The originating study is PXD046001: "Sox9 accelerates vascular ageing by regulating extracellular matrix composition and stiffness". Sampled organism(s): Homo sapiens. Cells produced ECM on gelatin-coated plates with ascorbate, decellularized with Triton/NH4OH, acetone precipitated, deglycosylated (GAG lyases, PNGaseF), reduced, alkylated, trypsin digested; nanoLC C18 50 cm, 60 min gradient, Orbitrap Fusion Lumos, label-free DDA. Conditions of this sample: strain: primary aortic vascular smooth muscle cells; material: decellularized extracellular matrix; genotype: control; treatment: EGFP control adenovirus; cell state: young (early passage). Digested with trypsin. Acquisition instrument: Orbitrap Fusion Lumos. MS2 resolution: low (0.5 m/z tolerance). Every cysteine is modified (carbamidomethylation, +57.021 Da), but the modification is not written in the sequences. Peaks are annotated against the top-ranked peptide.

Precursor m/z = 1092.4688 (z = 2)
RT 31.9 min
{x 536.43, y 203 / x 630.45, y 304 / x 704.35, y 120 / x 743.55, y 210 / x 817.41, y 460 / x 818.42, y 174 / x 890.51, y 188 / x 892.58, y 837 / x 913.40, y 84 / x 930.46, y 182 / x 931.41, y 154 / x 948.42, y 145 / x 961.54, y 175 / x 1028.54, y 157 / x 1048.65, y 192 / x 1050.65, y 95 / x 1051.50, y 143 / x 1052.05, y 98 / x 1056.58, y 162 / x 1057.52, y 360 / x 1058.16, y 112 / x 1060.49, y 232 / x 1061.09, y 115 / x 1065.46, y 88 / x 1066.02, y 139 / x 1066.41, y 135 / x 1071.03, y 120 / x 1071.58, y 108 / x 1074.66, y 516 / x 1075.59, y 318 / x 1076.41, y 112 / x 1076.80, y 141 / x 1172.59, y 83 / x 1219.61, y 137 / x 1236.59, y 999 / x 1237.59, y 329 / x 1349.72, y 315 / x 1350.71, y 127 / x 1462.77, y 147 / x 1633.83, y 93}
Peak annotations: [(630.45, "y(5)+"), (743.55, "y(6)+ +I"), (890.51, "y(7)+ +M[Oxidation]"), (961.54, "y(8)+ +A"), (1236.59, "y(10)+ +CD"), (1349.72, "y(11)+ +I"), (1462.77, "y(12)+ +L"), (1633.83, "y(14)+ +GN"), (948.42, "b(8)+"), (1219.61, "y(10)-NH3+"), (704.35, "b(6)-H2O+"), (930.46, "b(8)-H2O+"), (817.41, "y(14)++ or b(7)-H2O+"), (1237.59, "y(10)+ iso1"), (1350.71, "y(11)+ iso1")]
Suggested sequence: ECNM[Oxidation]GNLICDAM[Oxidation]INNNLR
Match probability: 99%
Mods: oxidation on M4 and oxidation on M12 | Molecular formula: C84H142N28O32S4 | Matched intensity: 45% | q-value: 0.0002 | From protein: 5'-nucleotidase (NT5E, P21589) | Residues: 357-374 | Species: Homo sapiens | Precursor neutral mass: 2182.923 Da | Order not fixed by the main ion series: E1-M4, G5-N6, C9-D10, N14-R18